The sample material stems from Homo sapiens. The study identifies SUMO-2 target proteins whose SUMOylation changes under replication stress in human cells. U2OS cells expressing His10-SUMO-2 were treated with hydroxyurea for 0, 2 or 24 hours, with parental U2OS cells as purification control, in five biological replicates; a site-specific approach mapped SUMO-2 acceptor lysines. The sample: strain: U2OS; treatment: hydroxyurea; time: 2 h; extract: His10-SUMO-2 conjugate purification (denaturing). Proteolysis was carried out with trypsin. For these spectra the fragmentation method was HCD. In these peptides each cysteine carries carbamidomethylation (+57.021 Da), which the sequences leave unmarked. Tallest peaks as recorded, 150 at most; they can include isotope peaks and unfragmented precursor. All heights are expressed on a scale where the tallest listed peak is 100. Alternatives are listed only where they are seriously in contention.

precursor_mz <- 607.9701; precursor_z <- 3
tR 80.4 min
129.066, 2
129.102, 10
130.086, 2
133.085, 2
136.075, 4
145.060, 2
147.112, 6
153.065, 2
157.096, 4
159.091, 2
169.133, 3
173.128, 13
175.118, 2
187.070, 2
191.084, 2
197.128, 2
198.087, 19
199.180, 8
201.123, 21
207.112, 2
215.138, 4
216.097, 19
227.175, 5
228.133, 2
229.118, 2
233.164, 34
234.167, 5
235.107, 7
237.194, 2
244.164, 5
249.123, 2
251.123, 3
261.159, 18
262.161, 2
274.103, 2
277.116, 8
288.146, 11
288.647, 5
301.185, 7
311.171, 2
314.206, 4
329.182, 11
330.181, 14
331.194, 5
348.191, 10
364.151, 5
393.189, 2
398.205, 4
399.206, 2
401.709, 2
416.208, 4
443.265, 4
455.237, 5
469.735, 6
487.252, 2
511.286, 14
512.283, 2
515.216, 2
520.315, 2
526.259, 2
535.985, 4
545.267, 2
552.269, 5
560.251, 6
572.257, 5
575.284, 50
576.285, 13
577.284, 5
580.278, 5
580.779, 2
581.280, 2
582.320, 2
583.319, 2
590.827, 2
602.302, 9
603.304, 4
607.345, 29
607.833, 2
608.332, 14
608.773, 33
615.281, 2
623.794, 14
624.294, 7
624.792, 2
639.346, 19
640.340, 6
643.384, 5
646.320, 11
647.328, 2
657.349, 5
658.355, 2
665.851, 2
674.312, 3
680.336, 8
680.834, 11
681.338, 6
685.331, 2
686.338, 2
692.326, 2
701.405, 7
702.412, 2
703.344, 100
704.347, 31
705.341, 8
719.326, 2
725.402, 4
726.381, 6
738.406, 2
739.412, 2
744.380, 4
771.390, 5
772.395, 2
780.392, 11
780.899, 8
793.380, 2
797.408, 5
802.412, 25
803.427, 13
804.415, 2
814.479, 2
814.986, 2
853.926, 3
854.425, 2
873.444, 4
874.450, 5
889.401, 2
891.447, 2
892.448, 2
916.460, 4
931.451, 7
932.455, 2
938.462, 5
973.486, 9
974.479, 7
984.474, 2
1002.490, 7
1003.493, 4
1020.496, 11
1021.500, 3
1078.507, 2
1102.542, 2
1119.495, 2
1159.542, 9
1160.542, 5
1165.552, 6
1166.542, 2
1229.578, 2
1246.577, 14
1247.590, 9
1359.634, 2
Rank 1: GSALSQLSFEVGAPM(+15.99)SPK (0.90)
Modified residues: oxidation on M15 | Monoisotopic mass: 1820.8979 Da | Precursor error: -5.1 ppm | Intensity explained: 53% | Backbone bonds with an ion: 14 of 17 | From protein: Zinc finger protein 462 (ZNF462, Q96JM2) | Protein positions: 1075-1092 | Observed mass: 1820.888 Da | Stretches of unproven order: G1-S2, Q6-L7, P14-M15
Assignments: 129.066 [int(GA)], 129.102 [y1-H2O], 130.086 [y1-NH3], 145.060 [b2], 147.112 [y1], 157.096 [y3-H2O²⁺], 173.128 [int(LS-CO)], 198.087 [b3-H2O], 201.123 [int(LS)], 207.112 [int(SF-CO)], 216.097 [b3], 228.133 [int(VGA)], 229.118 [int(EV)], 235.107 [int(SF)], 244.164 [y2], 249.123 [int(FE-CO)], 277.116 [int(FE)], 288.146 [y5²⁺], 288.647 [y5²⁺+i], 301.185 [a4], 311.171 [b4-H2O], 329.182 [b4], 331.194 [y3], 364.151 [int(SFE)], 393.189 [y8-NH3²⁺], 398.205 [b5-H2O], 399.206 [b5-H2O+i], 401.709 [y8²⁺], 416.208 [b5], 511.286 [y5-CH4SO], 526.259 [b6-H2O], 575.284 [y5], 576.285 [y5+i], 577.284 [y5+2i], 582.320 [y6-CH4SO], 583.319 [y6-CH4SO+i], 602.302 [precursor-NH3³⁺], 639.346 [b7-H2O], 646.320 [y6], 647.328 [y6+i], 657.349 [b7], 658.355 [b7+i], 685.331 [y7-H2O], 703.344 [y7], 704.347 [y7+i], 726.381 [b8-H2O], 738.406 [y8-CH4SO], 739.412 [y8-CH4SO+i], 744.380 [b8], 802.412 [y8], 873.444 [b9-H2O], 874.450 [b9-H2O+i], 891.447 [b9], 892.448 [b9+i], 931.451 [y9], 932.455 [y9+i], 1002.490 [b10-H2O], 1003.493 [b10-H2O+i], 1020.496 [b10], 1021.500 [b10+i], 1078.507 [y10], 1102.542 [b11-NH3], 1165.552 [y11]
Probably mixed in: IFSLLSGEGNVTFNGHK (3+), giving 261.159 [b2], 348.191 [b3], 455.237 [y4], 916.460 [y8], 973.486 [y9], 1159.542 [y11], 1246.577 [y12]